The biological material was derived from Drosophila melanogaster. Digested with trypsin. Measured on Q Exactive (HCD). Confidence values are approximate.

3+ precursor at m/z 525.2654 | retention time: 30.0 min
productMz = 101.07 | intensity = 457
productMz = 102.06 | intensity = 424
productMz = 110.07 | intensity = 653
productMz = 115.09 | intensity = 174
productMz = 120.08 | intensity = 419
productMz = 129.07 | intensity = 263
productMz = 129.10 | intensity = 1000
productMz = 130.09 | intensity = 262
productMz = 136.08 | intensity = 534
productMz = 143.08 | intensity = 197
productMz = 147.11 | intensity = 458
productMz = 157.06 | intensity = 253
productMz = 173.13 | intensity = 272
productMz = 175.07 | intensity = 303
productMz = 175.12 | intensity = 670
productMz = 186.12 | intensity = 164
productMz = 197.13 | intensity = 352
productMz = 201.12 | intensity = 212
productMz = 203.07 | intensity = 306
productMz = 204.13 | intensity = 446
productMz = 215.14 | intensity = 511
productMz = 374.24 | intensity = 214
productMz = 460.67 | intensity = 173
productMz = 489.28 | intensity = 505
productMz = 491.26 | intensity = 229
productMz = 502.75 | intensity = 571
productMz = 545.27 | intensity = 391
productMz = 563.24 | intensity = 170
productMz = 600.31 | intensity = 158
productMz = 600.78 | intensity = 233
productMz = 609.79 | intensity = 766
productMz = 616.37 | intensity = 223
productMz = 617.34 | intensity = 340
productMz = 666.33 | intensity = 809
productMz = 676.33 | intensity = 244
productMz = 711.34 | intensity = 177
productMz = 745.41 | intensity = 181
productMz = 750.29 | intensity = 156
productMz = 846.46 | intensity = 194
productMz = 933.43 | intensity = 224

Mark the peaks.
175.12: y1 +R; 491.26: y4 +TNT; 933.43: y8; 545.27: y9^2+ +R; 609.79: y10^2+ +E; 666.33: y11^2+ +I; 600.78: y10-H2O^2+; 102.06: a1; 215.14: a2

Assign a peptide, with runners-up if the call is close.
ELIERPESETNTR - 99%

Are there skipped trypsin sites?
Zero.